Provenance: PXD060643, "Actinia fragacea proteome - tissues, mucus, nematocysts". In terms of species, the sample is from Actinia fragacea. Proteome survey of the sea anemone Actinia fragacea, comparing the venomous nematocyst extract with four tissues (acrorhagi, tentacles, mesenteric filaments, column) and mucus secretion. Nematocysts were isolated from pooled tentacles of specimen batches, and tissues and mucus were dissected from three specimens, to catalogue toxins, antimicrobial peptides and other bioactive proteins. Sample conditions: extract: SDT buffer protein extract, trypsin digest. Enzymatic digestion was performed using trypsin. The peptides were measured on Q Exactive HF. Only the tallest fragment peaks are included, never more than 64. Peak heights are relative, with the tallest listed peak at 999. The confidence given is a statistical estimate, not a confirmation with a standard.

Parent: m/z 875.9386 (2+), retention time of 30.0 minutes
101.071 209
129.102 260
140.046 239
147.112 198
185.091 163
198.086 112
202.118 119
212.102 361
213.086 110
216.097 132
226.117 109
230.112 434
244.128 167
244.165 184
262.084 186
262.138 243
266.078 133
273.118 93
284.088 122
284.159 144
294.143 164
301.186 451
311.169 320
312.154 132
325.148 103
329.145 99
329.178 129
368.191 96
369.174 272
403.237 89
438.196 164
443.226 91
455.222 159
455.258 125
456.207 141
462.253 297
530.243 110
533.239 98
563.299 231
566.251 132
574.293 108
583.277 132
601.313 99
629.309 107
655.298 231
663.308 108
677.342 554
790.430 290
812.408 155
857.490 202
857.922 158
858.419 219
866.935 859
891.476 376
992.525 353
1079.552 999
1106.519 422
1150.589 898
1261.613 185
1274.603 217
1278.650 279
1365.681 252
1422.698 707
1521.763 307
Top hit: QTVGSQASTTINTSIDK
Reliability: 0.90
Chemical formula: C71H123N21O30 | Calculated mass: 1749.8745 Da | Precursor error: -6.7 ppm | Matched intensity: 72% | Bond coverage: 14 of 16 | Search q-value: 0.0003 | From protein: MORN repeat-containing protein 1-like (LOC116291377, A0A6P8HF79) | Neutral mass: 1749.863 Da
Explained peaks: 101.071 [a1]; 129.102 [y1-H2O]; 147.112 [y1]; 198.086 [int SQ-H2O]; 202.118 [a2]; 212.102 [b2-H2O]; 213.086 [b2-NH3]; 216.097 [int SQ]; 230.112 [b2]; 244.128 [y2-H2O]; 262.138 [y2]; 273.118 [int GSQ]; 301.186 [a3]; 311.169 [b3-H2O]; 312.154 [b3-NH3]; 329.178 [b3]; 368.191 [b4-H2O]; 369.174 [b4-NH3]; 455.222 [b5-H2O]; 456.207 [b5-NH3]; 462.253 [y4]; 563.299 [y5]; 583.277 [b6-H2O]; 655.298 [b7-NH3]; 677.342 [y6]; 790.430 [y7]; 866.935 [precursor-H2O²⁺]; 891.476 [y8]; 992.525 [y9]; 1079.552 [y10]; 1150.589 [y11]; 1261.613 [y12-NH3]; 1278.650 [y12]; 1365.681 [y13]; 1422.698 [y14]; 1521.763 [y15]